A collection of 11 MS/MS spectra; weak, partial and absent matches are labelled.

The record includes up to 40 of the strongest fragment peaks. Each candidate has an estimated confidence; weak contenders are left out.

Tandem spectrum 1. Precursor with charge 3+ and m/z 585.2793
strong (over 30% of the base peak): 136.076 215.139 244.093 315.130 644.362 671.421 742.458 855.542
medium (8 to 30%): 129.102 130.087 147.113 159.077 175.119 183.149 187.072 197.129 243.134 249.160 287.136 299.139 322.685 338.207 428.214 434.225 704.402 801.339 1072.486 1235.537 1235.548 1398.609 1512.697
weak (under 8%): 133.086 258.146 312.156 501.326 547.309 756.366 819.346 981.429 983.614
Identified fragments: 129.102 = y1-18, 130.087 = y1-17, 136.076 = imm Y, 147.113 = y1, 215.139 = a2, 243.134 = b2, 258.146 = y2-18, 322.685 = y6^2, 338.207 = b3-18, 434.225 = y4, 547.309 = y5, 644.362 = y6, 801.339 = b6-18, 819.346 = b6, 1072.486 = y9, 1235.548 = y10, 1398.609 = y11
Sequences that fit: {"ELLYYDYQPLSAEK and a sodium ion in place of a proton (+21.982 Da), position not fixed by the fragments": "highly likely, 90%"}
Observed mass: 1752.816 Da

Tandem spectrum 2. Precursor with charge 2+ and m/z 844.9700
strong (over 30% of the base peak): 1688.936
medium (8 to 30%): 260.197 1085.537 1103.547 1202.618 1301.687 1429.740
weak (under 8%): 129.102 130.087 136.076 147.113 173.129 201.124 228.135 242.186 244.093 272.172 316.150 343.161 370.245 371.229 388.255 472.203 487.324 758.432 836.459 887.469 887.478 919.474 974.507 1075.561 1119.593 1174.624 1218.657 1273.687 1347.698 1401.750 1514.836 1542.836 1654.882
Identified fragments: 129.102 = y1-18, 130.087 = y1-17, 147.113 = y1, 228.135 = int. LN, 242.186 = y2-18, 244.093 = int. NE, 260.197 = y2, 316.150 = int. SEV, 370.245 = y3-18, 371.229 = y3-17, 388.255 = y3, 487.324 = y4, 758.432 = b6, 836.459 = parent-17^2, 887.469 = b7, 974.507 = b8, 1075.561 = a9, 1085.537 = b9-18, 1103.547 = b9, 1174.624 = a10, 1202.618 = b10, 1273.687 = a11, 1301.687 = b11, 1401.750 = a12, 1429.740 = b12, 1514.836 = a13, 1542.836 = b13, 1688.936 = parent
Sequences that fit: {"(cam)-RLGFLNESEVVQLK": "about even, 45%"}
Observed mass: 1687.925 Da

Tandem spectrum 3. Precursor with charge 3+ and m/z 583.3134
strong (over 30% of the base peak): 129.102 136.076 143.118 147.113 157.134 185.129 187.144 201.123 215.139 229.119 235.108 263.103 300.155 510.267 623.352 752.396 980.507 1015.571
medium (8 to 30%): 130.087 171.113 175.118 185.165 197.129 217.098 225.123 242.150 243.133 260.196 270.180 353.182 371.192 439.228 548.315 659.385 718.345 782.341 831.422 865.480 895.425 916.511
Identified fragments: 129.102 = y1-18, 130.087 = y1-17, 147.113 = y1, 235.108 = a2, 260.196 = y2, 263.103 = b2, 831.422 = b7, 916.511 = y8, 1015.571 = y9
Sequences that fit: {"FDVEIQVNEGKVELK with an M+1 precursor": "highly likely, 85%"}
Elemental formula: C78H127N19O26 | Observed mass: 1746.918 Da (M+1 peak) | Order not fixed by the main ion series: F1-D2, V3-Q6, N8-E13

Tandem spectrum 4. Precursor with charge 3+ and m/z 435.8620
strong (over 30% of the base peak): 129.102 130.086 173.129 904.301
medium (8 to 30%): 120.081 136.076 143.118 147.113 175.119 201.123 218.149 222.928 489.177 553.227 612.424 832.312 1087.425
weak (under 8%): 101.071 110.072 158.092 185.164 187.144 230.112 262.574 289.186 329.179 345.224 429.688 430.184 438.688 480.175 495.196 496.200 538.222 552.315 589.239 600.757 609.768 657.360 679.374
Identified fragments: 129.102 = y1-18, 130.086 = y1-17, 136.076 = imm Y, 147.113 = y1, 173.129 = a2, 201.123 = b2, 218.149 = y2, 289.186 = y3, 429.688 = y8-18^2, 430.184 = parent-17^3, 438.688 = y8^2, 496.200 = y9^2, 538.222 = y5-17, 553.227 = y10^2, 600.757 = y11-18^2, 609.768 = y11^2, 904.301 = b8, 1087.425 = y10-18
Sequences that fit: {"SLNDYSADLAAK + a potassium ion in place of a proton (+37.956 Da) (site open)": "highly likely, 90%"}
Observed mass: 1304.564 Da

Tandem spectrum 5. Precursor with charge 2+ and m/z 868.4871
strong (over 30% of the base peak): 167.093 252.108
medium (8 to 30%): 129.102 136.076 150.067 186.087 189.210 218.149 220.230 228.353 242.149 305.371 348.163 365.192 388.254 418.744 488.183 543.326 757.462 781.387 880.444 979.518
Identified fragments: 129.102 = y1-18, 167.093 = a1, 186.087 = int. AN, 218.149 = y2, 242.149 = int. AGI, 252.108 = b2, 365.192 = b3, 388.254 = y4, 757.462 = y8, 781.387 = b7, 880.444 = b8, 979.518 = b9
Sequences that fit: {"H(cam)GITSLDVVIANAGIAK": "less likely, 20%", "(cam)-HGITSLDVVIANAGIAK": "less likely, 15%"}
Observed mass: 1734.960 Da

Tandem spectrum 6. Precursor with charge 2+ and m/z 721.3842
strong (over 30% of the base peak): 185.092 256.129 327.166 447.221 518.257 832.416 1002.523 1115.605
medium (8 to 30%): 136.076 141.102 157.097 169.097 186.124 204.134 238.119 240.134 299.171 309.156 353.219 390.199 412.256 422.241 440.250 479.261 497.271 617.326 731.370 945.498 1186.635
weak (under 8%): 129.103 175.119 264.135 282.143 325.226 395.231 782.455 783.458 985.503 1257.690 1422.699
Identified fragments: 141.102 = int. PA-28, 157.097 = a2, 169.097 = int. PA, 185.092 = b2, 186.124 = y1-18, 204.134 = y1, 238.119 = b3-18, 240.134 = int. PAA, 256.129 = b3, 299.171 = a4, 309.156 = b4-18, 327.166 = b4, 353.219 = int. PAAL, 390.199 = y3, 412.256 = a5, 422.241 = b5-18, 440.250 = b5, 447.221 = y4, 479.261 = b6-18, 497.271 = b6, 518.257 = y5, 617.326 = y6, 731.370 = y7, 832.416 = y8, 945.498 = y9, 985.503 = y10-17, 1002.523 = y10, 1115.605 = y11, 1186.635 = y12, 1257.690 = y13
Sequences that fit: {"SPAALGLTNVAGGEK(cam)": "more likely than not, 65%", "SPAALGLTNVAGGE(cam)K": "less likely, 10%"}
Observed mass: 1440.754 Da

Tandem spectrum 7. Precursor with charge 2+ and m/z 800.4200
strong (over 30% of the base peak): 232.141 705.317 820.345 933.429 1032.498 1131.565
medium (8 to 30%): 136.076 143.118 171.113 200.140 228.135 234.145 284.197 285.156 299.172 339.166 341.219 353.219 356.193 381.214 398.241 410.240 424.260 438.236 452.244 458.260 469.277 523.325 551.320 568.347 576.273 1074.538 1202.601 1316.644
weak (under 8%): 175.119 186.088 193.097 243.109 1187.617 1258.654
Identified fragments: 143.118 = a2, 171.113 = b2, 175.119 = y1, 186.088 = int. NA, 200.140 = int. LN-28, 228.135 = int. LN, 232.141 = y2, 284.197 = b3, 285.156 = int. NAV, 299.172 = int. LNA, 341.219 = int. LLN, 381.214 = b4-17, 398.241 = b4, 469.277 = b5, 551.320 = b6-17, 568.347 = b6, 576.273 = y6, 705.317 = y7, 820.345 = y8, 933.429 = y9, 1032.498 = y10, 1131.565 = y11, 1202.601 = y12, 1316.644 = y13
Sequences that fit: {"GLLNAVVIDESAAN(deam)GR": "almost certain, 98%"}
Elemental formula: C67H114N20O25 | Error: -0.6 ppm | Observed mass: 1598.825 Da | Order not fixed by the main ion series: G1-L2, S11-N14

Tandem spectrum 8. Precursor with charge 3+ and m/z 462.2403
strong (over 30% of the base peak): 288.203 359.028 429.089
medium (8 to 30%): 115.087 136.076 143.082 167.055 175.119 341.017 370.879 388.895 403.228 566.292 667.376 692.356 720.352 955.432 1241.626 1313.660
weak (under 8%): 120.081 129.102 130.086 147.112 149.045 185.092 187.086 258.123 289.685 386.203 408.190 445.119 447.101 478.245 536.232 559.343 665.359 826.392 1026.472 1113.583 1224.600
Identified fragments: 115.087 = a2, 136.076 = imm Y, 143.082 = b2, 175.119 = y1, 288.203 = y2, 386.203 = y3-17, 403.228 = y3, 536.232 = b5, 566.292 = y4, 665.359 = y5, 692.356 = a7, 720.352 = b7, 1113.583 = y9, 1313.660 = y11
Sequences that fit: {"AAEEIIAVYDIR + a sodium ion in place of a proton (+21.982 Da) (site open)": "highly likely, 90%"}
Observed mass: 1383.699 Da

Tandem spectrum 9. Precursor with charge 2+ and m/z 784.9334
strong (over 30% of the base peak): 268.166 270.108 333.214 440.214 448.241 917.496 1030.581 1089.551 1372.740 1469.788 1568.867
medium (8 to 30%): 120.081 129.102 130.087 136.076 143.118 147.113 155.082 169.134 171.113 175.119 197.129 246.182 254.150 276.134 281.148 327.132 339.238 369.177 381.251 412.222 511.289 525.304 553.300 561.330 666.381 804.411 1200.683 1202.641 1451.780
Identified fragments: 169.134 = a2, 175.119 = y1, 197.129 = b2, 254.150 = b3, 268.166 = int. PGL, 381.251 = int. PGLL, 1089.551 = y10, 1202.641 = y11, 1372.740 = y13, 1451.780 = y14-18, 1469.788 = y14, 1568.867 = parent
Sequences that fit: {"VPGLLGTTENELGIR": "more likely than not, 80%"}
Observed mass: 1567.852 Da

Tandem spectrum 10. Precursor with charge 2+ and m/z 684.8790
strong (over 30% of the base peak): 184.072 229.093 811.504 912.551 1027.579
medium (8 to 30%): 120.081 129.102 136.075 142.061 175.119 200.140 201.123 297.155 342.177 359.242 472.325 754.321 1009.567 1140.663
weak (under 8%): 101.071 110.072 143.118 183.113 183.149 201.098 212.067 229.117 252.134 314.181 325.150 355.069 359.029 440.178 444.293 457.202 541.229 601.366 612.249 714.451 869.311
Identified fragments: 175.119 = y1, 201.098 = a2, 201.123 = int. ID-28, 212.067 = b2-17, 229.093 = b2, 229.117 = int. ID, 314.181 = a3, 325.150 = b3-17, 342.177 = b3, 359.242 = y3, 440.178 = b4-17, 457.202 = b4, 472.325 = y4, 541.229 = b5-17, 601.366 = y5, 714.451 = y6, 811.504 = y7, 912.551 = y8, 1009.567 = y9-18, 1027.579 = y9, 1140.663 = y10
Sequences that fit: {"(cam)-GNIDTPLELAIR": "about even, 50%"}
Observed mass: 1367.743 Da

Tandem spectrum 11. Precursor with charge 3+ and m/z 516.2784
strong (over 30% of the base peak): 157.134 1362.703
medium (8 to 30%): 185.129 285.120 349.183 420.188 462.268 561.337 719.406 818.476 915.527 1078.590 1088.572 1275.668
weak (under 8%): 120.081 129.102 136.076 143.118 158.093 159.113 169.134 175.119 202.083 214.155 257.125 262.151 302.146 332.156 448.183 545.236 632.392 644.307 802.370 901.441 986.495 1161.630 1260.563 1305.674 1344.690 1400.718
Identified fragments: 158.093 = y1-17, 175.119 = y1, 462.268 = y4, 561.337 = y5, 719.406 = y7, 986.495 = b10
Sequences that fit: {"TGSSRPEIASVSSLR": "highly likely, 85%"}
Elemental formula: C63H111N21O24 | Error: +1.5 ppm | Observed mass: 1545.813 Da | Order not fixed by the main ion series: T1-I8, A9-S10, S12-L14

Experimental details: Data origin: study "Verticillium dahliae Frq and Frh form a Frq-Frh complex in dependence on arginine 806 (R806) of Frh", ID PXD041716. The sample analysed here came from Verticillium dahliae JR2. Digestion was done with trypsin. These spectra were measured on Q Exactive HF. Fragment m/z values are singly charged equivalents where a charge could be assigned, and as recorded otherwise.